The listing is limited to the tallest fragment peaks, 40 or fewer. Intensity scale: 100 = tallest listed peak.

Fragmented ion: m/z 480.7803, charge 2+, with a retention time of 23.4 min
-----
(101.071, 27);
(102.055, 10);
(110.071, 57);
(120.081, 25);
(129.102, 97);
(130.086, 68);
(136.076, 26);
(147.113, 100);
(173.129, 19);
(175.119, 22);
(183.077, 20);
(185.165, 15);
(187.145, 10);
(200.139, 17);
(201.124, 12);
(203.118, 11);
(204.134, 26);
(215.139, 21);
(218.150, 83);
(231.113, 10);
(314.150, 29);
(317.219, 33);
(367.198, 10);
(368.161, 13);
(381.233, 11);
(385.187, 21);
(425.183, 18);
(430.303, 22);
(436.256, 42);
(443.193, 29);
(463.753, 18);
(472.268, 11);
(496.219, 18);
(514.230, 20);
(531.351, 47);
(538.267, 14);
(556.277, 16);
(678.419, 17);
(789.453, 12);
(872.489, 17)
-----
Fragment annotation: 147.113 = y1 +K, 218.150 = y2 +A, 317.219 = y3 +V, 430.303 = y4 +L, 531.351 = y5 +T, 678.419 = y6 +F, 381.233 = y7^2 +T(-18.01), 129.102 = y1-H2O, 130.086 = y1-NH3, 200.139 = y2-H2O, 201.124 = y2-NH3, 872.489 = y8-NH3, 436.256 = y8-H2O^2, 183.077 = b2-NH3, 514.230 = b5-NH3, 472.268 = p-NH3^2, 187.145 = int(TL-CO), 203.118 = int(T(-18.01)F-CO), 215.139 = int(TL), 231.113 = int(T(-18.01)F), 101.071 = Imm-Q, 120.081 = Imm-F
Plausible peptides:
1. AQT(-18.01)FTLVAK (prob. 90%)
Chemical formula: C45H73N11O12 | Theoretical neutral mass: 959.5440 Da | Error: +2.1 ppm | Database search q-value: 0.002

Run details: Digest: trypsin. Fragmentation by HCD.